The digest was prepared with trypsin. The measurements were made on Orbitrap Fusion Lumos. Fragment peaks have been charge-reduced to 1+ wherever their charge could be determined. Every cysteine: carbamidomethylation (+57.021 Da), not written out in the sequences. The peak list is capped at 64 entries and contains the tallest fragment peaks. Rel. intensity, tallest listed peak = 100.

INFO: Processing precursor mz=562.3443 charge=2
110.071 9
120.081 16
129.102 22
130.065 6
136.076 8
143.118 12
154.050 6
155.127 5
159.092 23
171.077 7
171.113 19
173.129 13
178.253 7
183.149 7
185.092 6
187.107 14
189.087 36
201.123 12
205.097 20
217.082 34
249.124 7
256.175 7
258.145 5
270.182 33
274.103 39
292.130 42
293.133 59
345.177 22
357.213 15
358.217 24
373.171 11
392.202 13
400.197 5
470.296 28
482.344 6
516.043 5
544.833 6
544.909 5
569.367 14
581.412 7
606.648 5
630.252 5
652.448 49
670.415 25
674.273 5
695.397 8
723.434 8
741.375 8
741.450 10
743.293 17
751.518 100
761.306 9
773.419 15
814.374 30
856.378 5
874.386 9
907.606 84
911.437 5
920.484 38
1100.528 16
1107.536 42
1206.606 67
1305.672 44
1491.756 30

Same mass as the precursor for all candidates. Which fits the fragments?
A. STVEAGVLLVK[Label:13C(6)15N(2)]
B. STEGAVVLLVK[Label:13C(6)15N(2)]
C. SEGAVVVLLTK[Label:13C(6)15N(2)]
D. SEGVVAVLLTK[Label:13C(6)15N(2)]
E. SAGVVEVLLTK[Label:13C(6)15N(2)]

(D)
b and y ions matched in the spectrum: 2 for A, 2 for B, 7 for C, 10 for D and 4 for E.

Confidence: very high
What each peak is: 155.127 y1, 256.175 y2, 482.344 y4, 581.412 y5, 652.448 y6, 751.518 y7, 907.606 y9, 217.082 b2, 274.103 b3, 373.171 b4, 189.087 a2, 345.177 a4, 270.182 internal-VVA